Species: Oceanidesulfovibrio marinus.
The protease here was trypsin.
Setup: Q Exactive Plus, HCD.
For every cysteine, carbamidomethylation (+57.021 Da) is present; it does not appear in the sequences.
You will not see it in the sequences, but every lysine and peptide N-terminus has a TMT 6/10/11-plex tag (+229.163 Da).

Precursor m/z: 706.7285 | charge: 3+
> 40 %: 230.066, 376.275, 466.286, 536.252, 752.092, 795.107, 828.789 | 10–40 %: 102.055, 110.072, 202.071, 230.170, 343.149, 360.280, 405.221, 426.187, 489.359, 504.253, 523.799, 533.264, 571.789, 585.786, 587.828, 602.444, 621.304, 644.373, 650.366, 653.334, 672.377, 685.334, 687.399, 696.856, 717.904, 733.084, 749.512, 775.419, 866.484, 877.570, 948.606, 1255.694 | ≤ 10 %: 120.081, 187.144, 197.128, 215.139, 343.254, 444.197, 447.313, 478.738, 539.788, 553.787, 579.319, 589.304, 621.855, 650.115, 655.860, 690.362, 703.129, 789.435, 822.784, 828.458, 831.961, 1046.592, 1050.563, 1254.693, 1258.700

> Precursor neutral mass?
With 1.00728 as the proton mass, (m/z − 1.00728) × 3 = 2117.164 Da.

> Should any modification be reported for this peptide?
Modified: yes (oxidation on M6).

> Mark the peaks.
- y1 +K, 376.275
- y2 +L, 489.359
- y3 +L, 602.444
- y4 +F, 749.512
- y5 +Q, 877.570
- y6 +A, 948.606
- b4, 672.377
- b5(2+) +H, 405.221
- b6(2+) +M[Oxidation], 478.738
- b7(2+) +D, 536.252
- b8(2+) +V, 585.786
- b9(2+) +A, 621.304
- b10(2+) +Q, 685.334
- imm E, 102.055
- imm H, 110.072
- imm F, 120.081
- cleaved tag, 230.170

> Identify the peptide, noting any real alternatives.
- EELAHM[Oxidation]DVAQFLLK (confidence 0.99)

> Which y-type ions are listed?
y1, y2, y3, y4, y5 and y6.